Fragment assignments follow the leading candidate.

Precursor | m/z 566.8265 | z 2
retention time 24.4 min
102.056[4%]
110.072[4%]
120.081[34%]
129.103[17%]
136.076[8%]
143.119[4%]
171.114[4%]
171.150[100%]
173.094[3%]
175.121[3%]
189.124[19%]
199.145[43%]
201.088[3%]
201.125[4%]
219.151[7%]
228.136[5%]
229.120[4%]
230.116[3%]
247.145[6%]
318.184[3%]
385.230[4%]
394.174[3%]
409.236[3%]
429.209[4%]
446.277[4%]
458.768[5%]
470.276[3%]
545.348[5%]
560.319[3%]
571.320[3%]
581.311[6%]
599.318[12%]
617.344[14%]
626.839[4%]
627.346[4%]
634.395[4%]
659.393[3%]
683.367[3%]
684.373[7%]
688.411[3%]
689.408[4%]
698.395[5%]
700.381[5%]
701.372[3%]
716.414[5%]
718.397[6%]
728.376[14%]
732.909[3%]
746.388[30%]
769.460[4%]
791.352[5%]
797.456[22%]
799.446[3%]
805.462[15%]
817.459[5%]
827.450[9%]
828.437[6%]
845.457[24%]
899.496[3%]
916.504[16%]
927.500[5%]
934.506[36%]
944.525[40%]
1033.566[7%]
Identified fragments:
* 102.06 = imm. E
* 120.08 = imm. F
* 171.11 = y(2)-H2O+
* 171.15 = a(2)+
* 189.12 = y(2)+
* 199.15 = b(2)+
* 201.13 = internal VE-CO
* 219.15 = internal FV-CO
* 229.12 = internal VE
* 247.15 = internal FV
* 318.18 = y(3)-H2O+
* 429.21 = internal EGNK
* 446.28 = internal KGLF
* 627.35 = b(6)+
* 634.40 = y(6)+
* 684.37 = b(7)+
* 769.46 = a(8)+
* 797.46 = b(8)+
* 805.46 = y(8)+
* 927.50 = b(9)-NH3+
* 934.51 = y(9)+
* 944.53 = b(9)+
* 1033.57 = y(10)+
Matches: {"VVEGNKGLFVA": "very high"}
Mods: none | Chemical formula: C52H85N13O15 | Monoisotopic mass: 1131.6288 Da | Precursor error: +8.5 ppm | Explained intensity: 59% | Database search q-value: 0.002 | Source protein: Putative septation protein SpoVG (spoVG, A0A1M6CUM7) | Residues: 36-46 | Measured neutral mass: 1131.638 Da | Specificity: one end was not made by the enzyme

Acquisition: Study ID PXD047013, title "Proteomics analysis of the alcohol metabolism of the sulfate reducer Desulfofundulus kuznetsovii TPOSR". The sample was prepared from Desulfofundulus sp. TPOSR. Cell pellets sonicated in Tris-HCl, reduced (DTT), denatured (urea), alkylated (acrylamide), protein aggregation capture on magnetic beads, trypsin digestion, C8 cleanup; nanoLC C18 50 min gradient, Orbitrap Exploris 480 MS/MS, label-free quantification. Conditions of this sample: strain: TPOSR (DSM 110707); genome: GCF_011393055.1; material: cells; treatment: methanol (20 mM) as electron donor; time: mid-exponential phase. The enzyme used for digestion was trypsin. How were the spectra acquired? On Orbitrap Exploris 480, using HCD.